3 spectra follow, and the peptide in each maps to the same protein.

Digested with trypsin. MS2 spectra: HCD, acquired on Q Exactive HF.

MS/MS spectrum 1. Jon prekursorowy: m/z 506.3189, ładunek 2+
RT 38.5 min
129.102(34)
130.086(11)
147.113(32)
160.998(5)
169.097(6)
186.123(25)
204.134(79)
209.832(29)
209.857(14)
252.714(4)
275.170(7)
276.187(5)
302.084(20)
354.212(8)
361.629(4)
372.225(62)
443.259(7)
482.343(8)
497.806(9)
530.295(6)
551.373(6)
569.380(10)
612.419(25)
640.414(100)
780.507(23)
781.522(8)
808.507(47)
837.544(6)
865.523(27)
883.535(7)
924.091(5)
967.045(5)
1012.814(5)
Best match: RVLISAPAGK [near certain]
Fragment annotation: y(1)-H2O = 129.102, y(1)-NH3 = 130.086, y(1) = 147.113, internal AP = 169.097, y(2)-H2O = 186.123, y(2) = 204.134, y(3) = 275.170, b(5)-H2O(2+) = 276.187, y(4)-H2O = 354.212, y(4) = 372.225, y(5) = 443.259, b(4) = 482.343, prec-NH3(2+) = 497.806, y(6) = 530.295, b(5)-H2O = 551.373, b(5) = 569.380, a(6) = 612.419, b(6) = 640.414, a(8) = 780.507, b(8) = 808.507, b(9) = 865.523

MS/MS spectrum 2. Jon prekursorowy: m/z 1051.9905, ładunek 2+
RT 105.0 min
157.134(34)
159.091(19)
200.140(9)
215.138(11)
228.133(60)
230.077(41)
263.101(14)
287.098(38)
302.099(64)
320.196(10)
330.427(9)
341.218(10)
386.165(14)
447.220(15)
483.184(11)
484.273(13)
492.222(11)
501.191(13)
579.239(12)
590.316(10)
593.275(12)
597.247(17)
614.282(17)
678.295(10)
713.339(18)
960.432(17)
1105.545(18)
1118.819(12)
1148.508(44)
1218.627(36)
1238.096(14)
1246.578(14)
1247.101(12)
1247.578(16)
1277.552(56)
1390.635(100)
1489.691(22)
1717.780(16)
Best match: NDGVDLVLESTGFYTSEEK [near certain]
Fragment annotation: b(2) = 230.077, b(3) = 287.098, b(4) = 386.165, b(5)-H2O = 483.184, y(4) = 492.222, b(5) = 501.191, y(5) = 593.275, b(6)-NH3 = 597.247, b(6) = 614.282, b(7) = 713.339, y(8) = 960.432, y(10) = 1148.508, y(11) = 1277.552, y(12) = 1390.635, y(13) = 1489.691

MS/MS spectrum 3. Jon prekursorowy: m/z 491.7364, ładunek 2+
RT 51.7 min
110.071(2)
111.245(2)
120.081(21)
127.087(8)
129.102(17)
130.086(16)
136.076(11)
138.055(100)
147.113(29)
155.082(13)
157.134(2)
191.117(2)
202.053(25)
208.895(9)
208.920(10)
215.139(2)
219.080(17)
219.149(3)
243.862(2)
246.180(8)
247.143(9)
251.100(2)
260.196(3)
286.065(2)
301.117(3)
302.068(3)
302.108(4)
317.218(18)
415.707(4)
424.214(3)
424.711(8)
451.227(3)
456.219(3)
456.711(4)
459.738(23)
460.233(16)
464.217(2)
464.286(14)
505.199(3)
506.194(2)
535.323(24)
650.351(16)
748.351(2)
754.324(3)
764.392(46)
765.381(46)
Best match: AM(ox)NDAFGIK [near certain]
Fragment annotation: F immonium = 120.081, y(1)-H2O = 129.102, y(1)-NH3 = 130.086, y(1) = 147.113, b(2)-CH4SO = 155.082, b(2) = 219.080, y(2) = 260.196, y(3) = 317.218, y(8)(2+) = 456.219, prec-CH4SO(2+) = 459.738, y(4) = 464.286, y(5) = 535.323, y(6) = 650.351, y(7) = 764.392

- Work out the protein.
  Glyceraldehyde-3-phosphate dehydrogenase (BSQ49_03160, A0A3Q8CSH0, Liquorilactobacillus hordei).

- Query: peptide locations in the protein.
  NDGVDLVLESTGFYTSEEK (89-107), RVLISAPAGK (118-127), AMNDAFGIK (163-171).

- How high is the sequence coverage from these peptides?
  11% coverage, from 38 of 337 residues.